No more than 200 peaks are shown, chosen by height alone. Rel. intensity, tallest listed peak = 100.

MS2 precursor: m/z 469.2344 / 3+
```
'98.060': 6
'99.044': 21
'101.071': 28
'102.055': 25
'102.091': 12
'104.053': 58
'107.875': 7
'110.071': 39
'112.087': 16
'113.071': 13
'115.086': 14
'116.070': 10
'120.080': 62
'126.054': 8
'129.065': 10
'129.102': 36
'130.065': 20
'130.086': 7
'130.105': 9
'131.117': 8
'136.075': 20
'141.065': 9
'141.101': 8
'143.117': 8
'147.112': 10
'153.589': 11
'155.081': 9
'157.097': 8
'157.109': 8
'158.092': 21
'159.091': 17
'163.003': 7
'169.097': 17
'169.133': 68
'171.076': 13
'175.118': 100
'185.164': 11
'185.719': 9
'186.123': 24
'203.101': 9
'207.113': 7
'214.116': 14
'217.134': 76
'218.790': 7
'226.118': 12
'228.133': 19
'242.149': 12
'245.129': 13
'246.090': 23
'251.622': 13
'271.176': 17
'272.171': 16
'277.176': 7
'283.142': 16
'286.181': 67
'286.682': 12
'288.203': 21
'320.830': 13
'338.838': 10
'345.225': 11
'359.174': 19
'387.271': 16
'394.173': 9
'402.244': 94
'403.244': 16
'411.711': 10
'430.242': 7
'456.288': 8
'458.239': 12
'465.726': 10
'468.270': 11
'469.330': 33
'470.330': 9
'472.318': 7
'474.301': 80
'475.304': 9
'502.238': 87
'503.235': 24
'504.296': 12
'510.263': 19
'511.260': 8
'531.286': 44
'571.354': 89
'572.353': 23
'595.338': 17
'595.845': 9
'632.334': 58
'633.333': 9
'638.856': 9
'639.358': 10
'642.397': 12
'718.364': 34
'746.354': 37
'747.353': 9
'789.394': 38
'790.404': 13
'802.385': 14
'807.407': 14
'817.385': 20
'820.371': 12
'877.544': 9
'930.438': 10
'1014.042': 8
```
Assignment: LMNVQGMTEGGLR
Reliability: 99%
Close rivals: -
Chemical formula: C57H100N18O19S2; Calculated mass: 1404.6854 Da; Error: -2.8 ppm; Protein's organism: Nitrospira moscoviensis; Order taken from the database: L1-M2, Q5-M7
Ion assignments: 175.118 y1 +R, 288.203 y2 +L, 345.225 y3 +G, 402.244 y4 +G, 531.286 y5 +E, 632.334 y6 +T, 245.129 b2 +LM, 359.174 b3 +N, 458.239 b4 +V, 157.109 y1-H2O, 158.092 y1-NH3, 271.176 y2-NH3, 746.354 y7-NH3, 802.385 y8-H2O, 930.438 y9-H2O, 465.726 y9-H2O²⁺, 217.134 a2, 228.133 int. GGL, 101.071 imm. Q, 102.055 imm. E, 104.053 imm. M, 112.087 imm. R-NH3, 403.244 y4 iso1, 633.333 y6 iso1, 747.353 y7-NH3 iso1

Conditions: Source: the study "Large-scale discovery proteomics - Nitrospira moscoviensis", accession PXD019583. This sample is of Nitrospira moscoviensis origin. Conditions of this sample: run type: fraction series; strain: M-1; genome: NZ_CP011801.1; material: cells; medium: NOB mineral salts medium with nitrite; setting: membrane bioreactor, steady state; extract: soluble protein fraction, high pH reversed-phase fractionated; fraction: high pH fraction 6. Digestion was done with trypsin. These spectra were measured on Q Exactive.